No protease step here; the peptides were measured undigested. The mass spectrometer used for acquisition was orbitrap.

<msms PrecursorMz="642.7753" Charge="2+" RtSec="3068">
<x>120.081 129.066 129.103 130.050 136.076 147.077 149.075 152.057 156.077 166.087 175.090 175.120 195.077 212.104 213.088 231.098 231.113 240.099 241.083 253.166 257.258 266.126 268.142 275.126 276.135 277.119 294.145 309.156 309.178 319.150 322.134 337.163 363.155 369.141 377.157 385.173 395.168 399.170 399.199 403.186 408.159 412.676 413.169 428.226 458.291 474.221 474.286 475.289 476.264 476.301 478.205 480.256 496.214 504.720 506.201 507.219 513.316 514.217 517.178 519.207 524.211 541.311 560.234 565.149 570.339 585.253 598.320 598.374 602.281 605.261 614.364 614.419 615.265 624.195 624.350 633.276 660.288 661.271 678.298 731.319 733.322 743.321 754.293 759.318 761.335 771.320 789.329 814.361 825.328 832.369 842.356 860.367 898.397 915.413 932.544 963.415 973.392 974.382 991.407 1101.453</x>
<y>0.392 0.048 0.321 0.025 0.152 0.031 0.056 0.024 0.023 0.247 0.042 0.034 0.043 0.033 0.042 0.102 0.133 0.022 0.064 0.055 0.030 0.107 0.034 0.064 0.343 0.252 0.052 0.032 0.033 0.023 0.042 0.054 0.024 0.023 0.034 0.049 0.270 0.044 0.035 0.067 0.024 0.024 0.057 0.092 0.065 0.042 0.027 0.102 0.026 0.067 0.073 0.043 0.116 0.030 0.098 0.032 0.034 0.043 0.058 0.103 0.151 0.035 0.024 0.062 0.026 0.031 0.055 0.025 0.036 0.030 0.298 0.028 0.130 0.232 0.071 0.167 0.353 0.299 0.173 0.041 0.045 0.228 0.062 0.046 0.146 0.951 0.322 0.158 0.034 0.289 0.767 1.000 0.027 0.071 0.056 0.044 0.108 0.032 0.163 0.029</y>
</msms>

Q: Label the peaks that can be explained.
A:
120.081 immonium F
166.087 y1
231.098 a2
241.083 b2-H2O
266.126 QH internal
275.126 HH internal
276.135 y2-H2O
277.119 y2-NH3
294.145 y2
322.134 b5-H2O²⁺
337.163 HQA internal
369.141 b3-H2O
395.168 b6²⁺
403.186 QHH internal
408.159 y3-NH3
474.221 HHQA internal
496.214 a4
506.201 b4-H2O
524.211 b4
560.234 b9²⁺
633.276 a5
661.271 b5
761.335 y6
771.320 b6-H2O
789.329 b6
832.369 a7
842.356 b7-H2O
860.367 b7
898.397 y7
963.415 a8
973.392 b8-H2O
974.382 b8-NH3
991.407 b8
1101.453 b9-H2O

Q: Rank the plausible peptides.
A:
- EEQHHQAMQF - secure, 99%

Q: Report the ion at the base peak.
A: m/z 860.367, ion b7, the first 7 residues (EEQHHQA), charge 1+.

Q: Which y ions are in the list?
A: y1, y2, y6 and y7.

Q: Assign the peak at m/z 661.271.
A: The peak at m/z 661.271 is the ion b5, which here means the first 5 residues (EEQHH), charge 1+.